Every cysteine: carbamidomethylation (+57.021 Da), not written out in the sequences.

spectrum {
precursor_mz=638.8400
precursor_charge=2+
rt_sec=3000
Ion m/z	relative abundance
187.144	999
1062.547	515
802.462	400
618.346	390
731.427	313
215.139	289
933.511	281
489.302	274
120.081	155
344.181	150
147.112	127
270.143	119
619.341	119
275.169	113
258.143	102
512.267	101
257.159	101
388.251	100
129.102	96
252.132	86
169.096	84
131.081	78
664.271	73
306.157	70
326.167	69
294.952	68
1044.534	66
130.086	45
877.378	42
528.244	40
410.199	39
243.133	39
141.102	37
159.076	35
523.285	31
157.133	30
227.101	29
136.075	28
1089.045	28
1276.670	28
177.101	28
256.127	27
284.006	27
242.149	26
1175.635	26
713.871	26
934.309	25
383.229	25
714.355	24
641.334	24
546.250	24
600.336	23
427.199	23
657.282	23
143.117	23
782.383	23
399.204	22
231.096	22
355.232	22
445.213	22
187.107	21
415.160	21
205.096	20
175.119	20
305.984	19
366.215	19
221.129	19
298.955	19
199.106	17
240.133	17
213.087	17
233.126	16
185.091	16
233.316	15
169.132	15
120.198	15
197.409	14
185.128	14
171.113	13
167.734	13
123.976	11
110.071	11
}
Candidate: TIEMAIETLQK
Estimated probability: 90%
Modifications: none
Precursor mass error: -7.0 ppm
From protein: Transcription factor RFX3 (RFX3, P48380)
Species: Homo sapiens
Precursor neutral mass: 1275.665 Da
Fragment ions: 129.102 = y1-H2O, 130.086 = y1-NH3, 147.112 = y1, 157.133 = int(AI-CO), 185.128 = int(AI), 187.144 = a2, 213.087 = int(ET-H2O), 215.139 = b2, 231.096 = int(ET), 242.149 = int(LQ), 243.133 = int(IE), 257.159 = y2-H2O, 258.143 = y2-NH3, 275.169 = y2, 326.167 = b3-H2O, 344.181 = b3, 366.215 = y6^2, 388.251 = y3, 445.213 = int(IEMA), 489.302 = y4, 528.244 = b5-H2O, 546.250 = b5, 600.336 = y5-H2O, 618.346 = y5, 641.334 = b6-H2O, 731.427 = y6, 802.462 = y7, 933.511 = y8, 1044.534 = y9-H2O, 1062.547 = y9, 1175.635 = y10, 1276.670 = prec

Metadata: The sample under study is from Homo sapiens. Fragmentation | HCD.